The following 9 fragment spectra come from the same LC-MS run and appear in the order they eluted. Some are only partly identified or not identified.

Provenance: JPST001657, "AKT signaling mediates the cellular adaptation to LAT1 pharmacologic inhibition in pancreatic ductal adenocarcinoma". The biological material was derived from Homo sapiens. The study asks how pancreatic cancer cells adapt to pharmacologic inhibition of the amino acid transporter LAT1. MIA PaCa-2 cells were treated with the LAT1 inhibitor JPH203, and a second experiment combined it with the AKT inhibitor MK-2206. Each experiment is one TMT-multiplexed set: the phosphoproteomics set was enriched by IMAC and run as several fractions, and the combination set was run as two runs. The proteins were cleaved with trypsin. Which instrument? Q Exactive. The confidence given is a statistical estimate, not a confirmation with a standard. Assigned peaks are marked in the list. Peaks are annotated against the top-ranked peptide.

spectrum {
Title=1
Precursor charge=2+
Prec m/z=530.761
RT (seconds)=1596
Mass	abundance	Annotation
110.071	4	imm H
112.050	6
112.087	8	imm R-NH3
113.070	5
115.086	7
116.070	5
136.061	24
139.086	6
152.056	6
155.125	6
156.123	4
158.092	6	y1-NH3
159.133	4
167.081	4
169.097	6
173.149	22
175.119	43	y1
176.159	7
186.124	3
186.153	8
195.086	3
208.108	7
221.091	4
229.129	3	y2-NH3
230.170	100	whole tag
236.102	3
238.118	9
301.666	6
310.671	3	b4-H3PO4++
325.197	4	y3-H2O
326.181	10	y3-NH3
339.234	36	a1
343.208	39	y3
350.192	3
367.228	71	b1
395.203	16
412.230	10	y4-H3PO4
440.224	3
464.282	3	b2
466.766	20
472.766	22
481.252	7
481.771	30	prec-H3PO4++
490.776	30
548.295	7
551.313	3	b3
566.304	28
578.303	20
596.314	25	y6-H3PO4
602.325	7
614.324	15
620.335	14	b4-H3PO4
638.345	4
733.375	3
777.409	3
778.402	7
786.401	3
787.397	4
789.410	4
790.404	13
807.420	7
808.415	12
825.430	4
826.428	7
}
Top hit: (+229.16)-HPSS(+79.97)PAR (confidence 98%)

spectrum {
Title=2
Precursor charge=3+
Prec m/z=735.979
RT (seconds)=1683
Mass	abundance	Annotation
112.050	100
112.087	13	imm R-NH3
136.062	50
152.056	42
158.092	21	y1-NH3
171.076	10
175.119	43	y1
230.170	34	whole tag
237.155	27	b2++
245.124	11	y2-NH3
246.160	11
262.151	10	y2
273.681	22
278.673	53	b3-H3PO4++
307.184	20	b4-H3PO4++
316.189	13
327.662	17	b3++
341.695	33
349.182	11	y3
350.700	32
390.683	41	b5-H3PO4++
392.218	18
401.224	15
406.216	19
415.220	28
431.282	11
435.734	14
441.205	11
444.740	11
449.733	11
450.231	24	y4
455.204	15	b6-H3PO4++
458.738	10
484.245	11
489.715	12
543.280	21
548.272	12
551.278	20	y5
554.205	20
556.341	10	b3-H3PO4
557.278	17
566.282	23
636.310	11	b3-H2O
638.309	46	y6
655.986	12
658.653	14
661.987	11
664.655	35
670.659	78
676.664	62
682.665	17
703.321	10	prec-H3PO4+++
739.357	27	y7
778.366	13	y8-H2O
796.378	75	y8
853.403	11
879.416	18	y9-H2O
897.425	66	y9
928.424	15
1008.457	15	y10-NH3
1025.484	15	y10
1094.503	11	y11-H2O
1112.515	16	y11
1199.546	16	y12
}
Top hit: (+229.16)-SRT(+79.97)GS(+79.97)ESSQTGTSTTSSR (confidence 85%); or (+229.16)-S(+79.97)RTGS(+79.97)ESSQTGTSTTSSR (confidence 5%)

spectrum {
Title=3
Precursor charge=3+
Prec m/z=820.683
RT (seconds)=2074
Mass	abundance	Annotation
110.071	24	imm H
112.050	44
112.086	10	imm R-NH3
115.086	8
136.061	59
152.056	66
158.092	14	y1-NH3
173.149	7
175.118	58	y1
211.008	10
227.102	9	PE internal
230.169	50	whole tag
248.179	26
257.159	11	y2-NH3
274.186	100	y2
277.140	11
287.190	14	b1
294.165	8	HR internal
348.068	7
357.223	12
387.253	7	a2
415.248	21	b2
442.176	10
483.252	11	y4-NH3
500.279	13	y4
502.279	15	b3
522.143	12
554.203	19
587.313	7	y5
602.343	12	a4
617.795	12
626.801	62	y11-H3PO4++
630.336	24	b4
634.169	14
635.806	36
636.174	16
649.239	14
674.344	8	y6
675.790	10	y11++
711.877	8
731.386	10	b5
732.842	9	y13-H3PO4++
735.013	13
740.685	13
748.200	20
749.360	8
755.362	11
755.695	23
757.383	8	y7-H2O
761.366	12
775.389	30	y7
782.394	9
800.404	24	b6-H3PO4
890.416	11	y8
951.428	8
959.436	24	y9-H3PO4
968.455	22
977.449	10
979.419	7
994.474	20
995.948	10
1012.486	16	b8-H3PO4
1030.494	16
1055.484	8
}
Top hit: (+229.16)-GQSQTS(+79.97)PDHRS(+79.97)DTSSPEVR (confidence 98%)

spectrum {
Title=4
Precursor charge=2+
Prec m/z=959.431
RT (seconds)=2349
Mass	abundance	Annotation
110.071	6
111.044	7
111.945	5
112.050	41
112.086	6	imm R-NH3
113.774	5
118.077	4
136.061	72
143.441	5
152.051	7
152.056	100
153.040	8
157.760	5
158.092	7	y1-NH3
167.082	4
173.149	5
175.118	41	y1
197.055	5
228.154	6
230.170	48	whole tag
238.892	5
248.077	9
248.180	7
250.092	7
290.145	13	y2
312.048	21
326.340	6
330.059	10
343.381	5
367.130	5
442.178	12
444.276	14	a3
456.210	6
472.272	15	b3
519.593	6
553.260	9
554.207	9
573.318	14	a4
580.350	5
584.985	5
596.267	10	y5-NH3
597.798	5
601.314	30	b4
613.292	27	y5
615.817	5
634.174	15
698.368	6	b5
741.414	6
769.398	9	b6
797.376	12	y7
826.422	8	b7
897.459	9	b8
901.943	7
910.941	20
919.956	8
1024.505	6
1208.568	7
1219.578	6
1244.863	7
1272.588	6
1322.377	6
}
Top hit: (+229.16)-GGQEPAGAGS(+79.97)PSPPEDR (confidence 98%)

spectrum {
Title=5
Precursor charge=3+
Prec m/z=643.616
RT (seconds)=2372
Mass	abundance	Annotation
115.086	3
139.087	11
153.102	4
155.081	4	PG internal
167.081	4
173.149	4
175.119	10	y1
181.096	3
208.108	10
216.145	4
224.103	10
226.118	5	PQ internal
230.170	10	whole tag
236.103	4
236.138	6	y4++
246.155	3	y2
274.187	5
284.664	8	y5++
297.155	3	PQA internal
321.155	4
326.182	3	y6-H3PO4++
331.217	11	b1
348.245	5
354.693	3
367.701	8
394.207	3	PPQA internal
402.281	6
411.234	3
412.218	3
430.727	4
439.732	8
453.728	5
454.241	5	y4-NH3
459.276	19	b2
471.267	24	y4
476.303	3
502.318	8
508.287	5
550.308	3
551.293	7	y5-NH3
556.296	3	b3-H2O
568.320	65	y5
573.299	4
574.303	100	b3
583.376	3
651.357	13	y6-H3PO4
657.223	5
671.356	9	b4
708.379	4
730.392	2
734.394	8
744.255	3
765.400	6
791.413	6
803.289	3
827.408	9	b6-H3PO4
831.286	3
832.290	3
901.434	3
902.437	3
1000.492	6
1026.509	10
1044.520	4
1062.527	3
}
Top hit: (+229.16)-TQDPSS(+79.97)PGTT(+79.97)PPQAR (confidence 75%); or (+229.16)-TQDPS(+79.97)SPGTT(+79.97)PPQAR (confidence 15%); or (+229.16)-TQDPSSPGT(+79.97)T(+79.97)PPQAR (confidence 5%)

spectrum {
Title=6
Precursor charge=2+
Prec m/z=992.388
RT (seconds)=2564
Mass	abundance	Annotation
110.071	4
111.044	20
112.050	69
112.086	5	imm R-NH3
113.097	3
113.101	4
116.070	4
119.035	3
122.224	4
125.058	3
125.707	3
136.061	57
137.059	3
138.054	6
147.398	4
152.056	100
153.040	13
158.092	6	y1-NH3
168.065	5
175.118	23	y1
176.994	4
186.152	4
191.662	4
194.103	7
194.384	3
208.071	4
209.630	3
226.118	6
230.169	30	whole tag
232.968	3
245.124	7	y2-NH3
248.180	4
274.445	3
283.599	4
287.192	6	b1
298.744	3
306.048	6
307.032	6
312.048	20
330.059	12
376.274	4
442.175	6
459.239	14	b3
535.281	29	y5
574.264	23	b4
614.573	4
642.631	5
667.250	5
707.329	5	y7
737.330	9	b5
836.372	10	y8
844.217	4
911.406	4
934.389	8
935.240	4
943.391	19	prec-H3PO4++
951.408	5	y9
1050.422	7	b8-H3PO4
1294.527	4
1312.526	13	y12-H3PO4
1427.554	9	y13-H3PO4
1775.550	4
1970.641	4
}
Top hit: (+229.16)-GGDDYS(+79.97)EDEGDSSVSR (confidence 99%)

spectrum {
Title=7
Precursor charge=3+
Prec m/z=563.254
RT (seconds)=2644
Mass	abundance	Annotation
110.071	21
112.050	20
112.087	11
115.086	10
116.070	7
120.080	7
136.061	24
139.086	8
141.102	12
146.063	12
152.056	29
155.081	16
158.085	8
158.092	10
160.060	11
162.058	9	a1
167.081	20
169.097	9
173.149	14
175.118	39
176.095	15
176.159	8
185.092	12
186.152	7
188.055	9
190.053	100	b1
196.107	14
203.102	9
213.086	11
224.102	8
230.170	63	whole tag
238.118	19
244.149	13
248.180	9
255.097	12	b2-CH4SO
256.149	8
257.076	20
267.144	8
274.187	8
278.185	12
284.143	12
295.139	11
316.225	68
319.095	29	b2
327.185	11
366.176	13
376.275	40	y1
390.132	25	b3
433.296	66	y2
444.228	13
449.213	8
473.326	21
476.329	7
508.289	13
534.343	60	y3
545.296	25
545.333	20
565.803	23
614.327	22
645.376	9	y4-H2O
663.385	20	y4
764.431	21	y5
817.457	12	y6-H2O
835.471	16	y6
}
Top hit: (+42.01)-M(+15.99)EAAGS(+79.97)PAATETGK(+229.16) (confidence 99%)

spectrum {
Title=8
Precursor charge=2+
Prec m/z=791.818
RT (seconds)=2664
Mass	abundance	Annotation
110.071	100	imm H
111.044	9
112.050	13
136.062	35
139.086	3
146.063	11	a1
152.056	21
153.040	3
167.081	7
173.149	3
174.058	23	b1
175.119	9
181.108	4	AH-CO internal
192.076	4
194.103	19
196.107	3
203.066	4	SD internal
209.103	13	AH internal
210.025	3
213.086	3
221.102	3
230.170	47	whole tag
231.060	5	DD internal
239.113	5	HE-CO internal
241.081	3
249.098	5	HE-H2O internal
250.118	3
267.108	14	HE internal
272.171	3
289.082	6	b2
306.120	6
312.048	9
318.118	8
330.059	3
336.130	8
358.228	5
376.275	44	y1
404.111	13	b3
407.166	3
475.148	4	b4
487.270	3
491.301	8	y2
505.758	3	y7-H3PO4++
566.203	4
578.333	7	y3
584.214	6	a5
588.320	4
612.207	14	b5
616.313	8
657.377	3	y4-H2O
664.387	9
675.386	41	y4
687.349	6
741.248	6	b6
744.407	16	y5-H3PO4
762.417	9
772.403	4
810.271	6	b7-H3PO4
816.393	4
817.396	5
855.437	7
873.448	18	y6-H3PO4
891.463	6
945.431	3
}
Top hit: (+42.01)-MDDAHES(+79.97)PSDK(+229.16) (confidence 99%)

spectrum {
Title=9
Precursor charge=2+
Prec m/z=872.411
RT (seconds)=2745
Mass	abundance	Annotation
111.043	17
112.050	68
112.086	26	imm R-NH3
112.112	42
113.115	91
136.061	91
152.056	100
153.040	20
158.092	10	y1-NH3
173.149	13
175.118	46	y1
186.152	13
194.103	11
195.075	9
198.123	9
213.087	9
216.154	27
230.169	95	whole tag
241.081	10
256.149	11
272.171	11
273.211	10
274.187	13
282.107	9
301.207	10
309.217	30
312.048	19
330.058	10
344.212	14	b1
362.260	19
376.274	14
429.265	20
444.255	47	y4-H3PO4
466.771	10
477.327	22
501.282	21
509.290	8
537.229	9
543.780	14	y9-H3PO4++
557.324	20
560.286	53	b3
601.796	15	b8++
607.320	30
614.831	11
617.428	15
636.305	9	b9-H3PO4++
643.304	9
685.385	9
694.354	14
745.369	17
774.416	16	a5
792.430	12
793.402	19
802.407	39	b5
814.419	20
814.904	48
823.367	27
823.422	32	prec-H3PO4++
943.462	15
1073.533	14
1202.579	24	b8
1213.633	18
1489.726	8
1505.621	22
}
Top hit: (+229.16)-NTDLEREDS(+79.97)ISR (confidence 90%); or (+229.16)-NTDLEREDSIS(+79.97)R (confidence 10%)